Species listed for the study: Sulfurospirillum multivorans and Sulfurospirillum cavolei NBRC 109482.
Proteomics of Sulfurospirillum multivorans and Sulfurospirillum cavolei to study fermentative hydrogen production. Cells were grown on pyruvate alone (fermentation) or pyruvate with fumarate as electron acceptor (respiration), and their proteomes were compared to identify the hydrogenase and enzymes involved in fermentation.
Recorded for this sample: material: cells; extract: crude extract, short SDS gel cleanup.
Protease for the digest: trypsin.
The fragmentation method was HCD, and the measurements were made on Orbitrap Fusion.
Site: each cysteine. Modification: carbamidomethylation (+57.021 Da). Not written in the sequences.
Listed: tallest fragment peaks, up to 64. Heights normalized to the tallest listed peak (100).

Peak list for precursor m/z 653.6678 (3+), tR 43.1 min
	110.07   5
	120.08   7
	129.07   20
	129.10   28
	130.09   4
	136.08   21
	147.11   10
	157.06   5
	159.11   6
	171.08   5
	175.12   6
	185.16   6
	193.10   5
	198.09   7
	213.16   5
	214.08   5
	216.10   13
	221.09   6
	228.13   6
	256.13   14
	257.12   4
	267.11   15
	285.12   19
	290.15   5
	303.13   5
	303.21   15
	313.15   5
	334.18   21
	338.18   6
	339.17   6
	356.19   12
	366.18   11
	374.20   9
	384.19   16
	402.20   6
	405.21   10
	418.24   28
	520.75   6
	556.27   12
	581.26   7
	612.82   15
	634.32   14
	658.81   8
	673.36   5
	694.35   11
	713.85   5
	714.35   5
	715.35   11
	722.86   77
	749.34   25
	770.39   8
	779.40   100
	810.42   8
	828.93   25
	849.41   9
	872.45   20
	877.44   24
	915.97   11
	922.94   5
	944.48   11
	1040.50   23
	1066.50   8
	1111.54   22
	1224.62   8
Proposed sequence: AGSSVLGYLAYKDTDDRK
Match confidence: 0.99
Elemental formula: C85H135N23O30 | Error: +3.6 ppm | Share of listed intensity explained: 77% | Backbone bonds with an ion: 16 of 17 | Source protein: Phosphatidylserine decarboxylase proenzyme (psd2, A0AA86AQ30) | Organism: Sulfurospirillum multivorans | Precursor neutral mass: 1957.982 Da
Labelled peaks: 779.40: y13++; 722.86: y12++; 129.10: y1-H2O; 418.24: y3; 749.34: y6; 828.93: y14++; 877.44: y7; 1040.50: y8; 1111.54: y9; 334.18: int(LGY); 136.08: imm Y; 129.07: b2; 872.45: y15++; 285.12: b4-H2O; 384.19: b5-H2O; 612.82: y10++; 303.21: y2; 634.32: y5; 216.10: b3; 556.27: y9++; 944.48: y17++; 694.35: y11++; 915.97: y16++; 147.11: y1; 405.21: int(GYLA); 374.20: a5; 770.39: y13-H2O++; 1224.62: y10; 198.09: b3-H2O; 221.09: int(GY); 402.20: b5; 520.75: y8++; 185.16: int(VL-CO); 303.13: b4; 213.16: int(VL); 193.10: int(GY-CO); 130.09: y1-NH3